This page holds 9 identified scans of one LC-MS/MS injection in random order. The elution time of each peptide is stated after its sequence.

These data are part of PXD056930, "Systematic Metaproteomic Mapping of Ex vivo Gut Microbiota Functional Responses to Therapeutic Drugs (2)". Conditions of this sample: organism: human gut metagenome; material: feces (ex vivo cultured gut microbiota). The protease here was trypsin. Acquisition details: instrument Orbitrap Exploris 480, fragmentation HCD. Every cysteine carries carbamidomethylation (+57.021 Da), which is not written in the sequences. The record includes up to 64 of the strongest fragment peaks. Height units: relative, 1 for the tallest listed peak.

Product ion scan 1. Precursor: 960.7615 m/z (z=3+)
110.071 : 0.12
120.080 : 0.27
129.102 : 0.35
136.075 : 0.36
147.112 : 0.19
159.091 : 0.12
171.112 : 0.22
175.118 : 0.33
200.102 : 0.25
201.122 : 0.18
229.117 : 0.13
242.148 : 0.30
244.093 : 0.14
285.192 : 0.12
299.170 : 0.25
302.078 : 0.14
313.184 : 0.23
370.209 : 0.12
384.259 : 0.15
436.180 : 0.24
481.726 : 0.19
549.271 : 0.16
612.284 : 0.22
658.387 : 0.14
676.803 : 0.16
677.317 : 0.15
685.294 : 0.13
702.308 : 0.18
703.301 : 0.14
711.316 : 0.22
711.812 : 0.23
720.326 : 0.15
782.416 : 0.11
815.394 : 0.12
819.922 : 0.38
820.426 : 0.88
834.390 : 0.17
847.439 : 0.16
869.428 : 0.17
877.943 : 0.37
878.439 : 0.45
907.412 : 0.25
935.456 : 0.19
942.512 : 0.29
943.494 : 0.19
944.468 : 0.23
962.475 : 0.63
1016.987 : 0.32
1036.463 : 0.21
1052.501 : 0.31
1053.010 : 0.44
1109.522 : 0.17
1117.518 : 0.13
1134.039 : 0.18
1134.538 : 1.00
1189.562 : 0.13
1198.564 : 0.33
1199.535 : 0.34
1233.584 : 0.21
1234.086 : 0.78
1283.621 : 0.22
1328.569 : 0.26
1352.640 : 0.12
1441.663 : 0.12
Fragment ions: 110.071 imm H, 120.080 imm F, 129.102 y(1)-H2O, 136.075 imm Y, 147.112 y(1), 436.180 y(3), 481.726 b(8)^2, 549.271 y(4), 612.284 b(10)^2, 676.803 b(11)^2, 677.317 y(5), 711.316 b(12)-H2O^2, 711.812 b(12)-NH3^2, 720.326 b(12)^2, 834.390 b(7), 907.412 y(7), 1036.463 y(8), 1109.522 b(9), 1199.535 y(9), 1328.569 y(10), 1441.663 y(11)
Rank 1: M[Oxidation]VHVHVDQFNESLEYETEQLCEK, 99%
Recorded at 38.5 min

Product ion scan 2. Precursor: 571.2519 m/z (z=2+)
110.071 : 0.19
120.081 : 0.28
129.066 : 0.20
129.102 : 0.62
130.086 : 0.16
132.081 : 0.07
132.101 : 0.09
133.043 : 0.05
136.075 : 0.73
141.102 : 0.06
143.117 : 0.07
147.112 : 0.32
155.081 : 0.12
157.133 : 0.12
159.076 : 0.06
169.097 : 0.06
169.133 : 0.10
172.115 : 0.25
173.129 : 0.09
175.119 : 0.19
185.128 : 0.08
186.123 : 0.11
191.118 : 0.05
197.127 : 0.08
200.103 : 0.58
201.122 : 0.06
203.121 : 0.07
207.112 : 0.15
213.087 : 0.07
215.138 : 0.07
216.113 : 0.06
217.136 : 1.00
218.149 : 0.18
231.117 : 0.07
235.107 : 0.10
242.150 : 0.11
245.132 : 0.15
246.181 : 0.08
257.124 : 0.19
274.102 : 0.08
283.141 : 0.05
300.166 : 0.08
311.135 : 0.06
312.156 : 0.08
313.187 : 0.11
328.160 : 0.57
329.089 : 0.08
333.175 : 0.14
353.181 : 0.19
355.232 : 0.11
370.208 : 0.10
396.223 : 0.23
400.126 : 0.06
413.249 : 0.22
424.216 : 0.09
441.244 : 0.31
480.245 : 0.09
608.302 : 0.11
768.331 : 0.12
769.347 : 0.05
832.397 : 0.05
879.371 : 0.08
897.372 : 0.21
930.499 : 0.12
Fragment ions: 120.081 imm F, 129.102 y(1)-H2O, 130.086 y(1)-NH3, 133.043 imm C(cam), 147.112 y(1), 201.122 y(2)-NH3, 217.136 a(2), 218.149 y(2), 245.132 b(2), 333.175 y(3), 480.245 y(4), 608.302 y(6), 768.331 y(7), 879.371 y(8)-H2O, 897.372 y(8)
Rank 1: MIECGAFDAK, 99%
Recorded at 23.6 min

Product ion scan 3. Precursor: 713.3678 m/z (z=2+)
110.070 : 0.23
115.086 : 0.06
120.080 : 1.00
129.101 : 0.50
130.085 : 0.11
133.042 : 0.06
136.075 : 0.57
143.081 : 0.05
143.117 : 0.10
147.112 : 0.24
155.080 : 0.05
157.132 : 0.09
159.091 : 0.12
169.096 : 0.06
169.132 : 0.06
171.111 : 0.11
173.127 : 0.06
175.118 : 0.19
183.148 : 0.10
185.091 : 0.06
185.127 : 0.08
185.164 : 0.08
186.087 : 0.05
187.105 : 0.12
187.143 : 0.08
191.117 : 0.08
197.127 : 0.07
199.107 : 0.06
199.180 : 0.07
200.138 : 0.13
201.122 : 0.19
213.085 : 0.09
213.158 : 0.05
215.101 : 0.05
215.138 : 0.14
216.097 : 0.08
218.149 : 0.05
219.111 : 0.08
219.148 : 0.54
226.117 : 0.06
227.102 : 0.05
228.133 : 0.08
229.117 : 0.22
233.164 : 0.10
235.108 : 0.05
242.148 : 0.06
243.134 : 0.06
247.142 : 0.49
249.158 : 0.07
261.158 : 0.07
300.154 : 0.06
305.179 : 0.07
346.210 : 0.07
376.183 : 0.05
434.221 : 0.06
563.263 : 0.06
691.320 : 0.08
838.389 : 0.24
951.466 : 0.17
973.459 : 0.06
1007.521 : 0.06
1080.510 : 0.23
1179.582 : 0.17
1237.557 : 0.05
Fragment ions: 120.080 imm F, 129.101 y(1)-H2O, 130.085 y(1)-NH3, 147.112 y(1), 201.122 internal VE-CO, 215.138 internal EI-CO, 219.148 a(2), 229.117 internal VE, 233.164 internal IF-CO, 243.134 internal EI, 247.142 b(2), 261.158 internal IF, 305.179 y(3), 346.210 b(3), 376.183 internal FVE, 434.221 y(4), 563.263 y(5), 691.320 y(6), 838.389 y(7), 951.466 y(8), 1080.510 y(9), 1179.582 y(10)
Rank 1: VFVEIFQEEASK, 95%
Recorded at 40.9 min

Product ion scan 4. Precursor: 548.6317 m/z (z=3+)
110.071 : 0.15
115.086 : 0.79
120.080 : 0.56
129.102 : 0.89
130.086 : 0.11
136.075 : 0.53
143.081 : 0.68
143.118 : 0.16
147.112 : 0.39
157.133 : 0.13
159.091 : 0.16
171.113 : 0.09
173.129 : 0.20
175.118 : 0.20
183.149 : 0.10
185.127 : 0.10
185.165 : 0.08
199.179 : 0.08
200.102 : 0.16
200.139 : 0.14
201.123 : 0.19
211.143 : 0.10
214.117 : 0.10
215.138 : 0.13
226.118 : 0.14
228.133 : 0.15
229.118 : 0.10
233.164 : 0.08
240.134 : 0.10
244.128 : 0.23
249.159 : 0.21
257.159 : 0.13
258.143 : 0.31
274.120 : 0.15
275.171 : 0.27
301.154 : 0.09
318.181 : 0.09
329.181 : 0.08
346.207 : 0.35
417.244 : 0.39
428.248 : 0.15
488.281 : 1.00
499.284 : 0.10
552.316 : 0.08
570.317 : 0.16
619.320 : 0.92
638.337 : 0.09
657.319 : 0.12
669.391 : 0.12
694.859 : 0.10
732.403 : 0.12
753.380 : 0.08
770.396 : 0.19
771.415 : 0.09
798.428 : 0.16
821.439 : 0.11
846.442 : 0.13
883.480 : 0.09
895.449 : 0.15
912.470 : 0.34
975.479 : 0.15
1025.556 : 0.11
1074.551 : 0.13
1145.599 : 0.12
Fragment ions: 115.086 a(2), 129.102 y(1)-H2O, 130.086 y(1)-NH3, 143.081 b(2), 143.118 internal AV-CO, 147.112 y(1), 157.133 internal AI-CO, 171.113 internal AV, 185.127 internal AI, 200.102 internal AQ, 200.139 internal KA, 201.123 internal ID-CO, 214.117 internal AAA, 228.133 internal NL, 229.118 internal ID, 244.128 internal DK, 257.159 y(2)-H2O, 258.143 y(2)-NH3, 274.120 internal MAA, 275.171 y(2), 329.181 y(3)-NH3, 346.207 y(3), 417.244 y(4), 428.248 internal AIDK, 488.281 y(5), 499.284 b(5), 552.316 b(6)-H2O, 570.317 b(6), 619.320 y(6), 669.391 b(7), 694.859 y(13)^2, 732.403 y(7), 798.428 b(8), 846.442 y(8), 895.449 b(9)-NH3, 912.470 b(9), 975.479 y(9), 1025.556 b(10), 1074.551 y(10), 1145.599 y(11)
Rank 1: AAIDKAVENLMAAAQK, 99%
Recorded at 45.3 min

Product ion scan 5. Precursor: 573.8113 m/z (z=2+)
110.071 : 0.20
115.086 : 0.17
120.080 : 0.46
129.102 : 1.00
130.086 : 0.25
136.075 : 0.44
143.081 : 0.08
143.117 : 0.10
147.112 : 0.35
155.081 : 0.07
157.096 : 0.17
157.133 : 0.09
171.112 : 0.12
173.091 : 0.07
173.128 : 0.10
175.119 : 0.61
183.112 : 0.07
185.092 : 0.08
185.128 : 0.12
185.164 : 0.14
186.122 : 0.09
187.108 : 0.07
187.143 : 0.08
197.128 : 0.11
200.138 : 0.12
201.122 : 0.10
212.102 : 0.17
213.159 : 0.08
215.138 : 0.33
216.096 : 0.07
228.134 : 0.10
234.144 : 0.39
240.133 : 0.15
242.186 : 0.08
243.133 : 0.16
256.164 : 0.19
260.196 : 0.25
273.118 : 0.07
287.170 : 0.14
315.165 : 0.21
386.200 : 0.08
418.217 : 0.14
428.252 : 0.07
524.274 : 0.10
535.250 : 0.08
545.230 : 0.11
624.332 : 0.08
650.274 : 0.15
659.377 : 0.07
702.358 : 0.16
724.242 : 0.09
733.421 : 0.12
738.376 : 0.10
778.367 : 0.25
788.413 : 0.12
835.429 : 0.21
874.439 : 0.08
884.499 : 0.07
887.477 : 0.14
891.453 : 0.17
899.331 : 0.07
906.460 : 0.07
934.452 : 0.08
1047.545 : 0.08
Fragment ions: 129.102 a(2), 130.086 y(1)-NH3, 147.112 y(1), 157.096 b(2), 234.144 y(2), 256.164 b(3), 524.274 y(9)^2, 535.250 y(4), 545.230 internal KDWD, 650.274 y(5), 778.367 y(6), 891.453 y(7), 1047.545 y(9)
Rank 1: VGVIKDWDSK, 99%
Recorded at 23.2 min

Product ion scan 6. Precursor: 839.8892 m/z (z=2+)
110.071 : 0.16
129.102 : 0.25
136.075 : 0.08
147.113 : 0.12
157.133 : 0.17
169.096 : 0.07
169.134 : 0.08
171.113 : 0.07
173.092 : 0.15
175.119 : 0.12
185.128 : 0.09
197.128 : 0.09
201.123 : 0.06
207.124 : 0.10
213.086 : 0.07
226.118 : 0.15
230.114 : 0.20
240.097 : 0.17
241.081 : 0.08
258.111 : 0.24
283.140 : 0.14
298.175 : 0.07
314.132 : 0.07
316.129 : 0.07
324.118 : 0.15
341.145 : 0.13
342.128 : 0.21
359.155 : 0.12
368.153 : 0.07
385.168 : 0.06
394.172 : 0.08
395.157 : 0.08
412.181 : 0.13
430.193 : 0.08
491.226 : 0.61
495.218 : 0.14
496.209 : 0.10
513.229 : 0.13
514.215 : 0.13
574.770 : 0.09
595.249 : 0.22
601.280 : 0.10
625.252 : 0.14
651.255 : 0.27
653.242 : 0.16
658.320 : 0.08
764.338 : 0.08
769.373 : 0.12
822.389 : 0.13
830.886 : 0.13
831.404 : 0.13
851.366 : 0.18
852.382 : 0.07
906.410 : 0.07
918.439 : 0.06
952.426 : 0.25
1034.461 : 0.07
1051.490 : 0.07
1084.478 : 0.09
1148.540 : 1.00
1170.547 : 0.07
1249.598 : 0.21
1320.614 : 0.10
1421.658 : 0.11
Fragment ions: 129.102 y(1)-H2O, 147.113 y(1), 169.134 internal PV-CO, 173.092 internal TA, 197.128 internal PV, 201.123 internal VT, 230.114 a(2), 240.097 b(2)-H2O, 241.081 b(2)-NH3, 258.111 b(2), 298.175 internal TPV, 341.145 b(3)-H2O, 342.128 b(3)-NH3, 359.155 b(3), 394.172 y(3), 412.181 b(4)-H2O, 430.193 b(4), 491.226 y(4), 513.229 b(5)-H2O, 514.215 b(5)-NH3, 574.770 y(10)^2, 651.255 y(5), 658.320 internal PVTSLC, 764.338 y(6), 830.886 precursor-H2O^2, 851.366 y(7), 952.426 y(8), 1034.461 y(9)-NH3, 1051.490 y(9), 1148.540 y(10), 1170.547 b(11)-H2O, 1249.598 y(11), 1320.614 y(12), 1421.658 y(13)
Rank 1: QETATPVTSLCPCSK, 99%
Recorded at 23.5 min

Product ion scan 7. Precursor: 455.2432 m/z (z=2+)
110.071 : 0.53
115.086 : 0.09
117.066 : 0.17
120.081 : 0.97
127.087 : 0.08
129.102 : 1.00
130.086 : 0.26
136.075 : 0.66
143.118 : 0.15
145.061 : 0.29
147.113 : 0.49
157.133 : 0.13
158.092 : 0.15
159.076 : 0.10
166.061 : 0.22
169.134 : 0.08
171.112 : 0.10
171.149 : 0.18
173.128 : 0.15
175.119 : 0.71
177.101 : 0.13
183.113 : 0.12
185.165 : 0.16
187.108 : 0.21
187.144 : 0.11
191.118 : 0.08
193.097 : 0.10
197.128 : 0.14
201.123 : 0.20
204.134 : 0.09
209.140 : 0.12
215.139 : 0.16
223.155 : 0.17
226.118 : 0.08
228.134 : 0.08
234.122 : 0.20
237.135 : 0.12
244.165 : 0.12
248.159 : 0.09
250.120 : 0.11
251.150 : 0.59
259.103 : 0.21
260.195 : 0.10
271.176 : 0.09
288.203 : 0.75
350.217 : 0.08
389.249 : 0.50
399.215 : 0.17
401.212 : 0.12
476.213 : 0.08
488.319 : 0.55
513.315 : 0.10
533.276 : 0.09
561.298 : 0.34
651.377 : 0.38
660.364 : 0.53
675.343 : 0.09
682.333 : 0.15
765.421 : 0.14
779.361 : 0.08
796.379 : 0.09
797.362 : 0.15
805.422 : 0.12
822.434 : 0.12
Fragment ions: 117.066 a(2), 136.075 imm Y, 145.061 b(2), 158.092 y(1)-NH3, 175.119 y(1), 259.103 b(3), 271.176 y(2)-NH3, 288.203 y(2), 389.249 y(3), 488.319 y(4), 651.377 y(5), 765.421 y(6), 805.422 y(7)-NH3
Rank 1: SGNYVTLR, 99%
Recorded at 19.8 min

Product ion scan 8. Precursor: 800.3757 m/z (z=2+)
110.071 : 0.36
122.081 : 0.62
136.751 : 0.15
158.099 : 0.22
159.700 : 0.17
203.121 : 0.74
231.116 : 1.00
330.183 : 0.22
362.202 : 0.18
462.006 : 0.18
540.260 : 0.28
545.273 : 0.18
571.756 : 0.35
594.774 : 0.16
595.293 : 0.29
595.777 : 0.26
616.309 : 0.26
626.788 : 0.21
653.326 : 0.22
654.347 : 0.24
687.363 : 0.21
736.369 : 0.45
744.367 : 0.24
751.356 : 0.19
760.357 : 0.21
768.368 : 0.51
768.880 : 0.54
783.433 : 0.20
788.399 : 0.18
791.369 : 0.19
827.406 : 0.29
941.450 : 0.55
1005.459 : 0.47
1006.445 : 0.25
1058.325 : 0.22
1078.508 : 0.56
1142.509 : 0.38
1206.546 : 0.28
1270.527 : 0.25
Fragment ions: 110.071 imm H, 203.121 a(2), 231.116 b(2), 330.183 b(3), 545.273 y(5), 571.756 y(10)^2, 595.293 b(5), 616.309 y(6), 744.367 y(7), 768.368 precursor-CH4SO^2, 791.369 precursor-H2O^2, 827.406 y(8)-CH4SO, 941.450 y(9)-CH4SO, 1005.459 y(9), 1078.508 y(10)-CH4SO, 1142.509 y(10)
Rank 1: MVVQHNM[Oxidation]QAANANR, 99%
Recorded at 8.1 min

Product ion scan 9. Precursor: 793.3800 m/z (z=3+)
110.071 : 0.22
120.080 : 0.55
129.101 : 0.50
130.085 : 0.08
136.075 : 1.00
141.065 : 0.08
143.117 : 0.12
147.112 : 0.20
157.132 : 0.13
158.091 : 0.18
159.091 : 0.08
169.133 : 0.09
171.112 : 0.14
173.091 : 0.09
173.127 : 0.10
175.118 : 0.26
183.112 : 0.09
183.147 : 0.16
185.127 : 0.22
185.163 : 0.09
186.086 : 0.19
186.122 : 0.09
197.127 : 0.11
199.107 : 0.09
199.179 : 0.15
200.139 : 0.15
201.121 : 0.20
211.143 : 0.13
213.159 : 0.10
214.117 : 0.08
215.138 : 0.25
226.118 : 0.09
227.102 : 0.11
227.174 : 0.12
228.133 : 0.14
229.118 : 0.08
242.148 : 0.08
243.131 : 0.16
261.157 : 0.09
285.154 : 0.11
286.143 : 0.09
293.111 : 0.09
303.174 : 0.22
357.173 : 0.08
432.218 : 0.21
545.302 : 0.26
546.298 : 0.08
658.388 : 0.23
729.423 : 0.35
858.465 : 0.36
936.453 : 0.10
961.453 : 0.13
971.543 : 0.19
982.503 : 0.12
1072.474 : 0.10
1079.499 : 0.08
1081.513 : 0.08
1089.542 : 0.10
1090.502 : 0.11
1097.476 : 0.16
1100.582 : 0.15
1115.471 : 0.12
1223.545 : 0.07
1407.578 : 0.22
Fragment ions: 110.071 imm H, 120.080 imm F, 136.075 imm Y, 143.117 internal AV-CO, 157.132 internal AL-CO, 158.091 a(2), 171.112 internal AV, 175.118 y(1), 185.127 internal AL, 186.086 b(2), 199.179 internal LL-CO, 201.121 internal VE-CO, 215.138 internal EL-CO, 227.174 internal LL, 229.118 internal VE, 243.131 internal EL, 285.154 b(3), 293.111 internal YE, 303.174 y(2), 432.218 y(3), 545.302 y(4), 658.388 y(5), 729.423 y(6), 858.465 y(7), 971.543 y(8), 1100.582 y(9), 1115.471 b(10), 1407.578 b(12)
Rank 1: NAVENHFDTSYELEALLEQR, 99%
Recorded at 49.4 min